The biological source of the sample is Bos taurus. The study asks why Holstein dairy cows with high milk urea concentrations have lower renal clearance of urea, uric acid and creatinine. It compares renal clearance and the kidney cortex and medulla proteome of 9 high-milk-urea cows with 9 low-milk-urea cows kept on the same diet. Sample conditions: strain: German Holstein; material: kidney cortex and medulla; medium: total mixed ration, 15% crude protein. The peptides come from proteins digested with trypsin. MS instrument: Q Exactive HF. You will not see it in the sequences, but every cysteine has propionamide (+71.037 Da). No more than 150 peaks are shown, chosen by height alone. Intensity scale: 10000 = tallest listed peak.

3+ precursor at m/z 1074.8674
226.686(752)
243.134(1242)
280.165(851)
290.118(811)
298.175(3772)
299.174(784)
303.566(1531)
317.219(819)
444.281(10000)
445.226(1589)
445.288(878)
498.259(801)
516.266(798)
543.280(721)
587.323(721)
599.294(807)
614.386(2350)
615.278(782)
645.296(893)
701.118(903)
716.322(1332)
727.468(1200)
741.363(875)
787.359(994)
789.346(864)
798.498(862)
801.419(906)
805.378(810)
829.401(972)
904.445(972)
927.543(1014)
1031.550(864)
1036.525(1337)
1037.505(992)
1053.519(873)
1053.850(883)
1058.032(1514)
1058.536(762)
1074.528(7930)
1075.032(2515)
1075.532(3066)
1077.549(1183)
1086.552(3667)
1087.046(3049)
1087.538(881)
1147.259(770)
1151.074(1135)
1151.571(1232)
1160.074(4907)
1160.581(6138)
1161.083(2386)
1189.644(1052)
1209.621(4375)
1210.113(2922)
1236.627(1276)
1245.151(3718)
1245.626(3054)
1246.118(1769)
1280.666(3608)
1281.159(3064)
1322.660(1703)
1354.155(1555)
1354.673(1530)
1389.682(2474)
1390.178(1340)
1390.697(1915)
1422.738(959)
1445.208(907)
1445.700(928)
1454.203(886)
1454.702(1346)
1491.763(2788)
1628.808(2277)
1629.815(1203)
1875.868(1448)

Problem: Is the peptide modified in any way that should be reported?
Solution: Yes, specifically oxidation on M6.

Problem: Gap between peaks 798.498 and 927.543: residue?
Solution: The gap is 129.045, which matches glutamate (E), residue mass 129.043.

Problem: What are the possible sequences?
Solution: TTIEAM[Oxidation]AAVFGGTQSLHTNSFDEALGLPTVK
Match confidence: 99%
Other contenders: none found

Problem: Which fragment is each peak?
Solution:
444.281,y4
1160.581,y22^2+ 13C
1160.074,y22^2+
1209.621,y23^2+
298.175,b3-H2O
1245.151,y24^2+
1086.552,y21^2+
1280.666,y25^2+
1281.159,y25^2+ 13C
1087.046,y21^2+ 13C
1210.113,y23^2+ 13C
1491.763,y14
1389.682,y27^2+
1161.083,y22^2+ 13C2
614.386,y6
1628.808,y15
445.226,b4
1354.155,y26^2+
1058.032,y20^2+
1454.702,y28^2+ 13C
1390.178,y27^2+ 13C
716.322,b7-H2O
1236.627,y24-NH3^2+
243.134,internal IE
1151.571,y22-H2O^2+ 13C
1629.815,y15 13C
727.468,y7
1077.549,y21-H2O^2+
1151.074,y22-H2O^2+
1189.644,y11
927.543,y9
787.359,b8-H2O
904.445,b9
1445.700,y28-H2O^2+ 13C
1445.208,y28-H2O^2+
645.296,b6-H2O
1454.203,y28^2+
1087.538,y21^2+ 13C2
445.288,y4 13C
798.498,y8
290.118,internal AM[Oxidation]A
805.378,b8
498.259,b5-H2O
516.266,b5
1058.536,y20^2+ 13C

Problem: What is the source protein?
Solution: Methylmalonyl-CoA mutase, mitochondrial (MMUT, Q9GK13), residues 370 to 400.

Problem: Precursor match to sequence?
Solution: The calculated value is m/z 1074.8711, and the resulting error is -3.4 ppm.

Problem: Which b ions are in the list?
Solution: b4, b5, b8 and b9.

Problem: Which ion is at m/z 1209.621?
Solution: Peak at m/z 1209.621, assigned y23^2+: the last 23 residues (VFGGTQSLHTNSFDEALGLPTVK), charge 2+.